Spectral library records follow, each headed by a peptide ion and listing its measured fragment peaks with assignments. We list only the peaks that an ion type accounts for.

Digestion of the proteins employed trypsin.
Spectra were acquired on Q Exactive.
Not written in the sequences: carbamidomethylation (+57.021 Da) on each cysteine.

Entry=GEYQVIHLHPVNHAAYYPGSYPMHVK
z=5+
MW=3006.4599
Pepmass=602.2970
|peak_mz|Abundance|label|
|-----|-----|-----|
|209.14|44|HV-CO internal|
|224.10|98|PGS-H2O internal|
|237.13|90|HV internal|
|242.11|82|PGS internal|
|251.15|43|IH internal|
|292.13|141|YQ internal|
|366.16|171|PMH internal|
|383.24|129|y(3)+|
|465.23|132|PMHV internal|
|508.25|96|y(9)++|
|514.28|100|y(4)+|
|590.30|61|PVNHAA internal|
|611.33|1000|y(5)+|
|774.40|109|y(6)+|
|861.43|122|y(7)+|
|918.45|218|y(8)+|
|940.49|36|b(8)+|
|1015.50|332|y(9)+|
|1077.55|72|b(9)+|
|1524.77|139|b(13)+|
|1595.81|216|b(14)+|
|1666.85|498|b(15)+|
|1801.91|79|a(16)+|
|1811.90|54|b(16)-H2O+|
|1829.91|276|b(16)+|
|1992.97|206|b(17)+|
Conf.: high, 90%